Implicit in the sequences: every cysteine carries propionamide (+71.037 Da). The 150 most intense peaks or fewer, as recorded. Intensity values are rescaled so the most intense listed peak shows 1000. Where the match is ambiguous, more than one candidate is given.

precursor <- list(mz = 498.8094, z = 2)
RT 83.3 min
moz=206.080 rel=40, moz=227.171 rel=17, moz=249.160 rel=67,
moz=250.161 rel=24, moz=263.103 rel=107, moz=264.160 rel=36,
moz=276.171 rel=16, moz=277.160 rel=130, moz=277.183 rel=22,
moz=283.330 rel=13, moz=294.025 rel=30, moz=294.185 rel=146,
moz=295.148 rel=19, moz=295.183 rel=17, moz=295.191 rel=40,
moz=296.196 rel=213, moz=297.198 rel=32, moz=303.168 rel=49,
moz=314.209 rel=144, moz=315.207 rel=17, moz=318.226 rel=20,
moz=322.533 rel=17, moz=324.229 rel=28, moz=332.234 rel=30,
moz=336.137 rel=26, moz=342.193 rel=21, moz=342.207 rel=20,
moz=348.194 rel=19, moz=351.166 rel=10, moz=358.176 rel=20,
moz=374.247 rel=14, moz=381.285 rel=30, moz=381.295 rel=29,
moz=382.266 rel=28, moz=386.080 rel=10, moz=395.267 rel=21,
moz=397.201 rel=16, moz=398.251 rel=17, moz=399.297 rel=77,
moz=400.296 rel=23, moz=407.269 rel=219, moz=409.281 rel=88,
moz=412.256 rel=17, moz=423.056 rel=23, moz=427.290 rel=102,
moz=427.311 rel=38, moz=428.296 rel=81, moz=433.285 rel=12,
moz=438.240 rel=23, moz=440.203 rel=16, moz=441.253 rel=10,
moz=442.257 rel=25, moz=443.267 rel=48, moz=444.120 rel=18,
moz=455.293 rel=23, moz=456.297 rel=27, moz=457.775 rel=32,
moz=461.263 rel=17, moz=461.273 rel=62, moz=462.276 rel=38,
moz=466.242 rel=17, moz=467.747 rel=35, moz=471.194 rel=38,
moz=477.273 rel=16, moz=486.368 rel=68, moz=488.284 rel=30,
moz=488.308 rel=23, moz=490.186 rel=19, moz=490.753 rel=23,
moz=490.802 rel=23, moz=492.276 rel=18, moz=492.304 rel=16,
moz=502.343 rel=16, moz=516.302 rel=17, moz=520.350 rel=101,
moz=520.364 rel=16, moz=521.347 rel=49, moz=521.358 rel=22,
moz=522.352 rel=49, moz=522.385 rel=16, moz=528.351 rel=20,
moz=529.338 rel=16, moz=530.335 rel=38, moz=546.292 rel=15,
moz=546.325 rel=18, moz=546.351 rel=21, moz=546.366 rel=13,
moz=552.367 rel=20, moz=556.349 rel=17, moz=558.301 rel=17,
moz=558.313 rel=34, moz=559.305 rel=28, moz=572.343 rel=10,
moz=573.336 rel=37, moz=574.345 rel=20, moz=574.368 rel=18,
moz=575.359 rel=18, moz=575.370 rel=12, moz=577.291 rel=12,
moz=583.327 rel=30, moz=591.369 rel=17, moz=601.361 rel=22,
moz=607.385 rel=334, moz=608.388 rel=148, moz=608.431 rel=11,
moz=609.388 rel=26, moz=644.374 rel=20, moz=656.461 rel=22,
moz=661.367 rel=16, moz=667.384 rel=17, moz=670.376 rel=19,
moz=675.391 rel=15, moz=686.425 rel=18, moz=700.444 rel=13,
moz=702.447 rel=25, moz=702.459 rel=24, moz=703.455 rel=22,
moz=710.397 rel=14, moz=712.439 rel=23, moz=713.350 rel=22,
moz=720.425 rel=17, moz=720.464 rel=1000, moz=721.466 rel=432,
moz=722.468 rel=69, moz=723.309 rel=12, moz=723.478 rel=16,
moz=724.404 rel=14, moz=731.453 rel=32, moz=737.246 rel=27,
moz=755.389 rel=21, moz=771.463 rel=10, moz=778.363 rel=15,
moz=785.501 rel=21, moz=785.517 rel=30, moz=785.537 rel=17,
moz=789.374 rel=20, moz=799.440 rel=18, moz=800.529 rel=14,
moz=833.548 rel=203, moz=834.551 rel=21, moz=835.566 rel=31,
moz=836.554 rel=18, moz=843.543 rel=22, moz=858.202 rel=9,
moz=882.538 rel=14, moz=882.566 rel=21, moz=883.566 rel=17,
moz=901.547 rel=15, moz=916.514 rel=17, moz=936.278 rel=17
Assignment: YIISILFK (secure, 99%)
Mods: none
Calculated monoisotopic mass: 995.6056 Da
Error: -1.3 ppm
Bonds covered: 6 of 7
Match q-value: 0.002
Order not shown by the fragments: F7-K8
Annotation:
m/z 720.464: y6
m/z 721.466: y6 13C
m/z 607.385: y5
m/z 407.269: y3
m/z 296.196: internal-IIS-H2O
m/z 833.548: y7
m/z 608.388: y5 13C
m/z 294.185: y2
m/z 314.209: internal-IIS
m/z 277.160: b2
m/z 427.290: internal-IISI
m/z 520.350: y4
m/z 722.468: y6 13C2
m/z 249.160: a2
m/z 295.191: y2 13C
m/z 297.198: internal-IIS-H2O 13C
m/z 609.388: y5 13C2
m/z 702.459: y6-H2O
m/z 250.161: a2 13C
m/z 521.358: y4 13C
m/z 834.551: y7 13C
m/z 276.171: y2-H2O
m/z 502.343: y4-H2O
m/z 723.478: y6 13C3
m/z 477.273: b4
m/z 374.247: internal-ILF
m/z 572.343: b5-H2O

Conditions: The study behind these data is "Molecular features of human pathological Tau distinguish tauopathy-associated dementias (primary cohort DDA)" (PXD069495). Organism(s): Homo sapiens. Enzyme: trypsin. The measurements were made on timsTOF Pro.